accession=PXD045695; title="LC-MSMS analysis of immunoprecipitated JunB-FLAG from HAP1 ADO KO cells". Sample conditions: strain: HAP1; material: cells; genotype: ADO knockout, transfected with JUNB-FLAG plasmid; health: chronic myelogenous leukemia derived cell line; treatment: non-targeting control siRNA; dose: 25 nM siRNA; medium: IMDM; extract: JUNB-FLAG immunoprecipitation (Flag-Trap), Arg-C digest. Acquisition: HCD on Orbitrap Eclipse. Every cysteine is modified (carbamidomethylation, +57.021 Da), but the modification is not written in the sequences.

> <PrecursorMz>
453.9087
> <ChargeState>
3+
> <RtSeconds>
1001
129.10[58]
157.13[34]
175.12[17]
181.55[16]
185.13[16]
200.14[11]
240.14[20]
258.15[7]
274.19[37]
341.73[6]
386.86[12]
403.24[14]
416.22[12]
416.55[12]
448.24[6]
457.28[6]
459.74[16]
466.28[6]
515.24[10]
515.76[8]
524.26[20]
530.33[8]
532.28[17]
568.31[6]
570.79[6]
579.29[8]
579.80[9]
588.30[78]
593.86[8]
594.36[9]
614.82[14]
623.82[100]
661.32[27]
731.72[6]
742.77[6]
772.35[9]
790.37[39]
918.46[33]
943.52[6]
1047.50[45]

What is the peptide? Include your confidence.
LAKEKEEEEVR
Conf.: very strong

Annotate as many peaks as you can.
y1+ (175.12), y2+ (274.19), y3+ (403.24), y4+ (532.28), y5+ (661.32), y6+ (790.37), y7+ (918.46), y7++ (459.74), y8+ (1047.50), y8++ (524.26), y9++ (588.30), y10++ (623.82), y10+++ (416.22), b2+ (185.13), y6-H2O+ (772.35), y9-H2O++ (579.29), y9-NH3++ (579.80), y10-H2O++ (614.82), a2+ (157.13), precursor-NH3+++ (448.24), int AK (200.14), int KE-H2O (240.14), int KE (258.15), int AKEK (457.28), y10+++ M+1 (416.55)